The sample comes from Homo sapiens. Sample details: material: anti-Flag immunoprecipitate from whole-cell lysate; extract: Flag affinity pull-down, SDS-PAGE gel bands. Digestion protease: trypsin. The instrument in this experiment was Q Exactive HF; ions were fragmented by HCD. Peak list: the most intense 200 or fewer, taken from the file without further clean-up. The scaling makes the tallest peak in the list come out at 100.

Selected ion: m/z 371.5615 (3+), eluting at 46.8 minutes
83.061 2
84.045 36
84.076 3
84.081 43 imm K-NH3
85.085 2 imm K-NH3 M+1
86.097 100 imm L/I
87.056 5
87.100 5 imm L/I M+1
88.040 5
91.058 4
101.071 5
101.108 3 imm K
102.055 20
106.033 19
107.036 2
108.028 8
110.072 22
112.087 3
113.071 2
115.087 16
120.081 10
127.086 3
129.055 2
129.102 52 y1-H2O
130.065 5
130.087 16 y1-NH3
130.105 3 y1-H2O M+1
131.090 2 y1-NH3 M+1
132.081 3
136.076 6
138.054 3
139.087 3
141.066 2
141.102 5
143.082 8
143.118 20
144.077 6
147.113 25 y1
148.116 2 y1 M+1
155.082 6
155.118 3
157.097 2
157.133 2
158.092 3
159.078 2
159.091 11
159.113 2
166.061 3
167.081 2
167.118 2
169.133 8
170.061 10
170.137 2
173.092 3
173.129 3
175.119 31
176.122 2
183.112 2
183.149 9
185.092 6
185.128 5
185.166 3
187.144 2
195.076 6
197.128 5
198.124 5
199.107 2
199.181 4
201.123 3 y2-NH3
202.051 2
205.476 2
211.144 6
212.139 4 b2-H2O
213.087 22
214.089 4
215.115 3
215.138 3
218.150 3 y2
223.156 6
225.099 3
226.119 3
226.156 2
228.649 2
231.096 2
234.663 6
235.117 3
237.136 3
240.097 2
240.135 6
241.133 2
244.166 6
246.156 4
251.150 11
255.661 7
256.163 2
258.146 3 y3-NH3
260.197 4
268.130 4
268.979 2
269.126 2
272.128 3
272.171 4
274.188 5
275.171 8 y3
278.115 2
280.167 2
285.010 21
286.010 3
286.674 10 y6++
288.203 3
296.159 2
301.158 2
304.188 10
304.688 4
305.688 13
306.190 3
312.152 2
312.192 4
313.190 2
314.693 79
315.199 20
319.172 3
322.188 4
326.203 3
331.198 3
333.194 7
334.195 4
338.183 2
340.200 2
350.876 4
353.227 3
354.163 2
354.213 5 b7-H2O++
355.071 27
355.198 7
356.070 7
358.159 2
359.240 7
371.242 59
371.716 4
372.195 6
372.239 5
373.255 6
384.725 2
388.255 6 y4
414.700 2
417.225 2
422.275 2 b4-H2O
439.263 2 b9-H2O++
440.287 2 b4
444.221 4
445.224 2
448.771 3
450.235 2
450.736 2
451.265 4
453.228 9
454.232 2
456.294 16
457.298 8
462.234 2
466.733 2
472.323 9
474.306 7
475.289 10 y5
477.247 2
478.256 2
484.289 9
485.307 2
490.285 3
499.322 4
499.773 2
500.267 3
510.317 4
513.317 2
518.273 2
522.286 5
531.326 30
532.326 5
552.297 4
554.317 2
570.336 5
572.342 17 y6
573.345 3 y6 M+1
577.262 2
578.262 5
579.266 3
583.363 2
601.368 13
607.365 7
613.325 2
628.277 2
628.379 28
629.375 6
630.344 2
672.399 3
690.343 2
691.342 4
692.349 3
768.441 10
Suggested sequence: TKPLTPSIGAK (firm)
Modifications: none
Molecular formula: C50H89N13O15
Monoisotopic mass: 1111.6601 Da
Share of listed intensity explained: 23%
Bond coverage: 7 of 10
Protein match: Cyclin-dependent kinase 13 (CDK13, Q14004)
Position in protein: 584-594
Observed mass: 1111.663 Da
Order taken from the database: T1-L4